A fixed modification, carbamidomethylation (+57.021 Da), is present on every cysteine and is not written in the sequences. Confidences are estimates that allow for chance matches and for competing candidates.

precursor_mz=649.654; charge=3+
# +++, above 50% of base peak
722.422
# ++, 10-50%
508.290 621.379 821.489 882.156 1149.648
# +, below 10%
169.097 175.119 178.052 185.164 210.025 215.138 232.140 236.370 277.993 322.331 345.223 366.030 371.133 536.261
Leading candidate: TDPAAGEQSDGPVTLYIGR
Est. probability: 0.90
Theoretical neutral mass: 1945.9381 Da; Explained intensity: 71%; Bonds covered: 7 of 18; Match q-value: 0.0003; Protein: Penicillin-binding protein (pbpD, A0AAI8ZH31); Position in protein: 826-844; Measured neutral mass: 1945.940 Da; Stretches of unproven order: T1-P12
Explained peaks: 169.097 (int. PA) | 175.119 (y(1)) | 215.138 (int. TL) | 232.140 (y(2)) | 345.223 (y(3)) | 508.290 (y(4)) | 621.379 (y(5)) | 722.422 (y(6)) | 821.489 (y(7))

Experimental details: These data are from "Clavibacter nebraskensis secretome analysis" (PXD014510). The sample was taken from Clavibacter nebraskensis NCPPB 2581. The sample: material: bacterial secretome; strain: DOAB232 (weakly aggressive); medium: tomato xylem sap (non-host). Enzyme: trypsin. Instrument used: Q Exactive.